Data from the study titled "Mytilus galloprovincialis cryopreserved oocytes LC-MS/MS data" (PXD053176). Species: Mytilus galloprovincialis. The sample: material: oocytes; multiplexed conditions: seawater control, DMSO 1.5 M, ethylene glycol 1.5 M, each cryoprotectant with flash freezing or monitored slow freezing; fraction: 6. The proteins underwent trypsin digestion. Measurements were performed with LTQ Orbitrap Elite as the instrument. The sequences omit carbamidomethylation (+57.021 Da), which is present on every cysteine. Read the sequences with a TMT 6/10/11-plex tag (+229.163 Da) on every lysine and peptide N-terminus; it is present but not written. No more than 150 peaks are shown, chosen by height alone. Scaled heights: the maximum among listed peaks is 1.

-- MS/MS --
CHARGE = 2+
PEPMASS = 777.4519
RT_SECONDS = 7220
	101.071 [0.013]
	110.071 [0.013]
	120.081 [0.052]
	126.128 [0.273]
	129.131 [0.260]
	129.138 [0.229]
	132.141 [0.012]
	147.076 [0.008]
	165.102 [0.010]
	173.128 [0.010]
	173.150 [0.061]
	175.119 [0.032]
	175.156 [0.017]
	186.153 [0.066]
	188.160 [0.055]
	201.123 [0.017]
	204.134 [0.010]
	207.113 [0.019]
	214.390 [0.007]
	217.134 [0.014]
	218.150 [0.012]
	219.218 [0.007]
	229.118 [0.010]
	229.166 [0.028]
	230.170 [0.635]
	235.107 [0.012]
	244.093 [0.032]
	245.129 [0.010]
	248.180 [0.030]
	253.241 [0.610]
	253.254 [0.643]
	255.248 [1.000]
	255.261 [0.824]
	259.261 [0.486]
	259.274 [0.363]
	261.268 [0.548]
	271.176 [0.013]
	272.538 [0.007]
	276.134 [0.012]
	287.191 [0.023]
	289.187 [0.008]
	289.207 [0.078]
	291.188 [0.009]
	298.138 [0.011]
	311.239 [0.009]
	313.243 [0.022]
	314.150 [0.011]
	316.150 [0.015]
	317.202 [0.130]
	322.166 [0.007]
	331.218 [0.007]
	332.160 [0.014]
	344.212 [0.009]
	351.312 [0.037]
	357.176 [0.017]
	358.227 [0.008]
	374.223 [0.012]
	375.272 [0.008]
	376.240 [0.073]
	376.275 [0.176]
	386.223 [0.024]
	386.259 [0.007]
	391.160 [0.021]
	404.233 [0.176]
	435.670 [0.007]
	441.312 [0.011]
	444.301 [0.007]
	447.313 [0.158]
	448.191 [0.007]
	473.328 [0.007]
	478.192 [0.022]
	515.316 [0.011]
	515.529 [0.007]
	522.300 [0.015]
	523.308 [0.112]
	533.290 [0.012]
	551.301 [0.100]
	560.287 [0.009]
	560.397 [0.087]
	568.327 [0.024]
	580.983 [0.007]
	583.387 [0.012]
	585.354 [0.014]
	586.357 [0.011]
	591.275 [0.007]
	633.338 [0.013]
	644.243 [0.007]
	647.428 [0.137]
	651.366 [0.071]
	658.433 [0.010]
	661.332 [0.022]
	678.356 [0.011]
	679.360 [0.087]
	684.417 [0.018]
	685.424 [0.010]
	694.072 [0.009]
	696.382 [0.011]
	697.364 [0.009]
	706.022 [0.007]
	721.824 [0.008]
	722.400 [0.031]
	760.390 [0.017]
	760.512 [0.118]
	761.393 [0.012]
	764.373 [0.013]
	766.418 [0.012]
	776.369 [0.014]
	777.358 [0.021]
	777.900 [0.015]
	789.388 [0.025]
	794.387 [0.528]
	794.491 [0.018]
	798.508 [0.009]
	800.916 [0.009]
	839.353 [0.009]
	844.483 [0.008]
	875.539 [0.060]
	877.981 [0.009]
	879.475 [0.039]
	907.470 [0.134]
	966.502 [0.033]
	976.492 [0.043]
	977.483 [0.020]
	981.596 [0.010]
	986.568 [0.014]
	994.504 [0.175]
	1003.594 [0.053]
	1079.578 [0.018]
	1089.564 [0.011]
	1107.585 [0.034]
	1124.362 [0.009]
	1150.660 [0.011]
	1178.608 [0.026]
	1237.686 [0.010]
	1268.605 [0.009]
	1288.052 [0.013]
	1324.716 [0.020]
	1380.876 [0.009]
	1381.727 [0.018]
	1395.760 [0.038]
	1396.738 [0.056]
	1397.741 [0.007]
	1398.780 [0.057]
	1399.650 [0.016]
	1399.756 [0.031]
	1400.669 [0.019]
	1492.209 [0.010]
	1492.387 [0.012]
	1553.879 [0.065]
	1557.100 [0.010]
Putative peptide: SSFQDLSLAK, 99%
Mods: only the fixed ones; Formula: C64[13C]8H118N14[15N]2O21; Monoisotopic mass: 1552.8867 Da; Cleavages seen: 9 of 9; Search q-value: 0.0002; Source protein: Hypoxia up-regulated protein 1 (MGAL_10B092176A, A0A8B6D4X4); Position in protein: 500-509; Taxon: Mytilus galloprovincialis; Observed mass: 1552.889 Da
Peaks accounted for:
y1	376.275
y2	447.313
y3	560.397
y4	647.428
y5	760.512
y6	875.539
y7	1003.594
y8	1150.660
y9	1237.686
b1	317.202
b2	404.233
b3	551.301
b4	679.360
b5	794.387
b6	907.470
b7	994.504
b8	1107.585
y7-NH3	986.568
b2-H2O	386.223
b3-H2O	533.290
b7-H2O	976.492
b7-NH3	977.483
a1	289.207
a2	376.240
a3	523.308
a4	651.366
a6	879.475
a7	966.502
int DLS-H2O	298.138
int DLS	316.150
int QDL	357.176
int FQD	391.160
int SFQD	478.192
imm Q	101.071
imm F	120.081
whole tag	230.170
reporter	126.128
reporter	129.131
reporter	129.138
Probably mixed in: GSEGTQPFSFIR, 2+, precursor 777.91. Ions: y1 175.119, b2 374.223, y4 522.300, b4 560.287, b5 661.332, y6 766.418, b6 789.388